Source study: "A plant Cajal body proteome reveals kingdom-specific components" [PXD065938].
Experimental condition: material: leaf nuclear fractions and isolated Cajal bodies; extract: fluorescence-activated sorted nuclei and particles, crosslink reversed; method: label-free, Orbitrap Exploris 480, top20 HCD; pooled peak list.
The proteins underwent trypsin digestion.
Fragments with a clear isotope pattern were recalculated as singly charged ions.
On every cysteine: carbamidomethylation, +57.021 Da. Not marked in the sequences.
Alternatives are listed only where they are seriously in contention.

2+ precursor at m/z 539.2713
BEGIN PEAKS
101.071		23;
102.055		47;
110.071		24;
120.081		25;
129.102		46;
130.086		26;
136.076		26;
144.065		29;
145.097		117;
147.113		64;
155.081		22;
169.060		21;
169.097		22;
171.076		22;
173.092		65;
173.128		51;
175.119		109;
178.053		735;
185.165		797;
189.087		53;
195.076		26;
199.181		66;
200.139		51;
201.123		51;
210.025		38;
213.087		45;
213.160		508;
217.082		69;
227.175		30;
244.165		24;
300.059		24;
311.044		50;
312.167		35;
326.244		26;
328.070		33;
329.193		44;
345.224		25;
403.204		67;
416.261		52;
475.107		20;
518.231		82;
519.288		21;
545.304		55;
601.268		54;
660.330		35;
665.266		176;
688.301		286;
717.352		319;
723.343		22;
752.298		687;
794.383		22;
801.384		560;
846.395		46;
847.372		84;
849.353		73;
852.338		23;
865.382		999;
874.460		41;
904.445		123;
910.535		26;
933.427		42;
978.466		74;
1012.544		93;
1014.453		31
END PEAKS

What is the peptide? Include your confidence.
1. VILSM(ox)DNNR: 99%

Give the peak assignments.
y1 at 175.119, y3 at 403.204, y4 at 518.231, y5 at 665.266, y6 at 752.298, y7 at 865.382, y8 at 978.466, b2 at 213.160, b3 at 326.244, y5-CH4SO at 601.268, y6-CH4SO at 688.301, y7-CH4SO at 801.384, y7-H2O at 847.372, a2 at 185.165, int(LS-CO) at 173.128, int(IL-CO) at 199.181, int(LS) at 201.123, int(IL) at 227.175

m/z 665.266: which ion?
The peak at m/z 665.266 is assigned to y5, which represents the last 5 residues (MDNNR), charge 1+.